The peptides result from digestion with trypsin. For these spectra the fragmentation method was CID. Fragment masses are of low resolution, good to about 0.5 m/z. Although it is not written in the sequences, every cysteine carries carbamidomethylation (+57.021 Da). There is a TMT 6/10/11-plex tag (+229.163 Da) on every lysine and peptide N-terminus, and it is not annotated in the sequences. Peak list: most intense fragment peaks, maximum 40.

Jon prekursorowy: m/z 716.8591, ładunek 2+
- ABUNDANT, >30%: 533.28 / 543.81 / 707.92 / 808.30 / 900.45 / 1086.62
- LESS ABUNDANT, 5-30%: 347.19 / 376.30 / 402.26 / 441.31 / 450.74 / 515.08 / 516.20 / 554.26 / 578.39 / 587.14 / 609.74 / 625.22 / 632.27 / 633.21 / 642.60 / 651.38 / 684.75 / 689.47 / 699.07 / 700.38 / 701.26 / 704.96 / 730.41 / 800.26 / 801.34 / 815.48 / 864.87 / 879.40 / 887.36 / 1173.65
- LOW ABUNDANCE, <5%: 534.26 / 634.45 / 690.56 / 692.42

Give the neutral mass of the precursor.
1431.704 Da, i.e. (m/z − 1.00728) × 2.

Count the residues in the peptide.
10 residues long.

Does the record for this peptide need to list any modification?
No modification to report.

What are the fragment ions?
900.45 -> b6, 1086.62 -> b7, 533.28 -> y4, 707.92 -> precursor-H2O++, 801.34 -> b5, 633.21 -> b3, 347.19 -> y3, 800.26 -> y7, 1173.65 -> b8, 632.27 -> y5, 516.20 -> y4-NH3, 730.41 -> b4, 534.26 -> y4 13C

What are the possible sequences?
CNEPAVWSQL
Reliability: 99%

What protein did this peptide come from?
Clathrin heavy chain 2 (CLTCL1, P53675), residues 1102 to 1111 (other genes whose proteins hold it: 1).